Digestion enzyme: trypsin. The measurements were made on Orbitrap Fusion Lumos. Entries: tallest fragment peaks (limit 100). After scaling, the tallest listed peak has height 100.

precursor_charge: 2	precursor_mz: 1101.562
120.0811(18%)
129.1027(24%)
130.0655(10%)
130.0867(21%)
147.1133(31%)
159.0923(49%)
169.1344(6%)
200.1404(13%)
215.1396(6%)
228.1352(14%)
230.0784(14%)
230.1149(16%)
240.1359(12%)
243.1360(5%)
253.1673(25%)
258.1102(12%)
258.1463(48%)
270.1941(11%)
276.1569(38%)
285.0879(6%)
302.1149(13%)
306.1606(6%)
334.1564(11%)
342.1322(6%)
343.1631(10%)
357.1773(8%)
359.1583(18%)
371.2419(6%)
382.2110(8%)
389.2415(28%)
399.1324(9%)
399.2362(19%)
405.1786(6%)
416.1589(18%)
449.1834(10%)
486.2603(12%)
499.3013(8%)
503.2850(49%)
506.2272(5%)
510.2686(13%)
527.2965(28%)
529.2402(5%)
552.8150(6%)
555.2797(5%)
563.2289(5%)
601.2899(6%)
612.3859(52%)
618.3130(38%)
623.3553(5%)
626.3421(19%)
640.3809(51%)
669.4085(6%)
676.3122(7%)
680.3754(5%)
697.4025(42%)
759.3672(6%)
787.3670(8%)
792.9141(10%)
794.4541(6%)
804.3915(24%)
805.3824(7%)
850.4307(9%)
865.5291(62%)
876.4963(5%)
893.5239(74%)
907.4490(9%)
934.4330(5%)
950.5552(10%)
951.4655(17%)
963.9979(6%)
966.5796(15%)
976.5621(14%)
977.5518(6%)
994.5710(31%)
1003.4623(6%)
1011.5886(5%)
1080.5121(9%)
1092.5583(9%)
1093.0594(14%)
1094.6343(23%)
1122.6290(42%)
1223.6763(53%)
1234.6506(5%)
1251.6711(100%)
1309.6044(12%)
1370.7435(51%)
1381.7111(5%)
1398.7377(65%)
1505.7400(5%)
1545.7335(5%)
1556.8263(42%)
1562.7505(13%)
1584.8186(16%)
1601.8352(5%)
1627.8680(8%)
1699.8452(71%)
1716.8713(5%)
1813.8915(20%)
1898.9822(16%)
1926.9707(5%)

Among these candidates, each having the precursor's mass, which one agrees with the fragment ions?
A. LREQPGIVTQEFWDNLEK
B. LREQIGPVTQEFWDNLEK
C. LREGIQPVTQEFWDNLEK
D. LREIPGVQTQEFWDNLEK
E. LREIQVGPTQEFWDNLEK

Answer: B (LREQIGPVTQEFWDNLEK). Matched b and y ions by option: 27 for A, 31 for B, 28 for C, 25 for D and 27 for E.

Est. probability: 99%
Peak assignments: immonium F at 120.0811, y1-18 at 129.1027, y1-17 at 130.0867, y1 at 147.1133, immonium W at 159.0923, internal NL-28 at 200.1404, internal LE-28 at 215.1396, internal NL at 228.1352, internal DN at 230.0784, internal TQ at 230.1149, internal LE at 243.1360, b2-17 at 253.1673, internal EQ at 258.1102, y2-18 at 258.1463, b2 at 270.1941, y2 at 276.1569, internal WD at 302.1149, internal FW-28 at 306.1606, internal FW at 334.1564, internal DNL at 343.1631, internal NLE at 357.1773, internal TQE at 359.1583, a3 at 371.2419, b3-17 at 382.2110, y3 at 389.2415, b3 at 399.2362, internal QEF at 405.1786, internal WDN at 416.1589, internal FWD at 449.1834, y4-17 at 486.2603, a4 at 499.3013, y4 at 503.2850, internal TQEF at 506.2272, b4-17 at 510.2686, b4 at 527.2965, internal WDNL at 529.2402, b10-18^2 at 552.8150, internal PVTQE at 555.2797, internal FWDN at 563.2289, y5-17 at 601.2899, a5 at 612.3859, y5 at 618.3130, b5-17 at 623.3553, b11^2 at 626.3421, b5 at 640.3809, a6 at 669.4085, b6-17 at 680.3754, b6 at 697.4025, y6-17 at 787.3670, b13^2 at 792.9141, b7 at 794.4541, y6 at 804.3915, b14^2 at 850.4307, a8 at 865.5291, b8-17 at 876.4963, b8 at 893.5239, b15^2 at 907.4490, y7-17 at 934.4330, y7 at 951.4655, b16^2 at 963.9979, a9 at 966.5796, b9-18 at 976.5621, b9-17 at 977.5518, b9 at 994.5710, y8 at 1080.5121, precursor-18^2 at 1092.5583, precursor-17^2 at 1093.0594, a10 at 1094.6343, b10 at 1122.6290, a11 at 1223.6763, b11-17 at 1234.6506, b11 at 1251.6711, y10 at 1309.6044, a12 at 1370.7435, b12-17 at 1381.7111, b12 at 1398.7377, y12 at 1505.7400, y13-17 at 1545.7335, a13 at 1556.8263, y13 at 1562.7505, b13 at 1584.8186, b14 at 1699.8452, b15 at 1813.8915, a16 at 1898.9822, b16 at 1926.9707